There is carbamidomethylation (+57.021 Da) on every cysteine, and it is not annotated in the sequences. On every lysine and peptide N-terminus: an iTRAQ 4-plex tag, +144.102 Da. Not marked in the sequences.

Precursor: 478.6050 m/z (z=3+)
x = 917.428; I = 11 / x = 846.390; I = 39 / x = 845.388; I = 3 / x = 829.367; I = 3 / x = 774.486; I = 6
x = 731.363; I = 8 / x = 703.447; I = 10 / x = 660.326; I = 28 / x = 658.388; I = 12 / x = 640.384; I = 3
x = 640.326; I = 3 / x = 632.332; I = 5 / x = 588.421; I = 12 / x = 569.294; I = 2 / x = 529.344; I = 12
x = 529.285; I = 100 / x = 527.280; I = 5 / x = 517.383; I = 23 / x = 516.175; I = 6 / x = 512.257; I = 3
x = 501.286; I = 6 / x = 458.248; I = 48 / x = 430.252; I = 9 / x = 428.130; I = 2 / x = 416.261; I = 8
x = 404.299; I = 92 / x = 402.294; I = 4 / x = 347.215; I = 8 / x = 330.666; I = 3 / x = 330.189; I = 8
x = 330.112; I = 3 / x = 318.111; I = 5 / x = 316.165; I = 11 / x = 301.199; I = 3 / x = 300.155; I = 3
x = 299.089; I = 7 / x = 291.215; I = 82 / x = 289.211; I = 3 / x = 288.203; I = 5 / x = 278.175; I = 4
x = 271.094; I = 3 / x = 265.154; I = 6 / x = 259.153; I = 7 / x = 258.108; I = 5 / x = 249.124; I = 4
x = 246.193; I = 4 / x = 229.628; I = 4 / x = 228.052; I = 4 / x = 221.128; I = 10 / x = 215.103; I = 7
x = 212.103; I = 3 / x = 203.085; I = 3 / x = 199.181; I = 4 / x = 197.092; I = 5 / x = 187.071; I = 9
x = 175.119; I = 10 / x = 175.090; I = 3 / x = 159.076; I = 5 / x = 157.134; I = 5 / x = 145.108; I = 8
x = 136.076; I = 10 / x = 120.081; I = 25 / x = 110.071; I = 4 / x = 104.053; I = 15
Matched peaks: 291.215 (y1 +K), 404.299 (y2 +L), 517.383 (y3 +L), 588.421 (y4 +A), 703.447 (y5 +D), 774.486 (y6 +A), 259.153 (b1 +N), 330.189 (b2 +A), 458.248 (b3 +Q), 529.285 (b4 +A), 660.326 (b5 +M), 731.363 (b6 +A), 846.390 (b7 +D), 917.428 (b8 +A), 512.257 (b4-NH3), 829.367 (b7-NH3), 430.252 (a3), 632.332 (a5), 159.076 (int. AD-CO), 175.090 (int. AM-CO), 187.071 (int. AD), 203.085 (int. AM), 258.108 (int. ADA), 300.155 (int. DAL), 318.111 (int. MAD), 104.053 (M immonium), 145.108 (tag ion)
Assignment: NAQAMADALLK (confidence 99%)
Mods: only the fixed ones
Monoisotopic mass: 1432.7952 Da
Taxon: Mus musculus

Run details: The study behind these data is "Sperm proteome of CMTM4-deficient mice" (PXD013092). The analysed material came from Mus musculus. The sample: material: sperm; itraq mix: Cmtm4 knockout and wild type. Enzyme: trypsin. The mass spectrometer used for acquisition was Q Exactive.